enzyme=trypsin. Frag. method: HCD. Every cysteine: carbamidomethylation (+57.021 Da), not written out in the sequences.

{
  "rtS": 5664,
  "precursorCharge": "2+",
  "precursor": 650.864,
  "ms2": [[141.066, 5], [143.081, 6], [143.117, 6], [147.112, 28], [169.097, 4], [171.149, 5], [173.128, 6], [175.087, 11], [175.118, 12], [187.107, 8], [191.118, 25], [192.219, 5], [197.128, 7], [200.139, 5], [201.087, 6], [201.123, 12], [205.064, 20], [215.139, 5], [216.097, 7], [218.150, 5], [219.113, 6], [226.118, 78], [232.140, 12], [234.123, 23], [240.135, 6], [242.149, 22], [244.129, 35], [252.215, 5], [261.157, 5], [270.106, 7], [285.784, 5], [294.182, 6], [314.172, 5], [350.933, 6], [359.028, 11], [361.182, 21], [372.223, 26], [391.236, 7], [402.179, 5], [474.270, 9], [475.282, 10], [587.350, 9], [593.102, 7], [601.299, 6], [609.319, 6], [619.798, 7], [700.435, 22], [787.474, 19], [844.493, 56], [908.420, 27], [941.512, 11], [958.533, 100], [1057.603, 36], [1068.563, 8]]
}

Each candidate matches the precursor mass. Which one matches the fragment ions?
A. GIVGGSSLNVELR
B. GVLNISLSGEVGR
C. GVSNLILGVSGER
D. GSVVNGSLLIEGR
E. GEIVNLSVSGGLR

GSVVNGSLLIEGR, option D.

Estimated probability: 0.99
Fragment matches: 175.118 y(1), 232.140 y(2), 361.182 y(3), 474.270 y(4), 587.350 y(5), 700.435 y(6), 787.474 y(7), 844.493 y(8), 958.533 y(9), 1057.603 y(10), 244.129 b(3), 601.299 b(7), 941.512 y(9)-17, 226.118 b(3)-18, 169.097 internal-SV-18, 173.128 internal-SL-28, 187.107 internal-SV, 201.123 internal-SL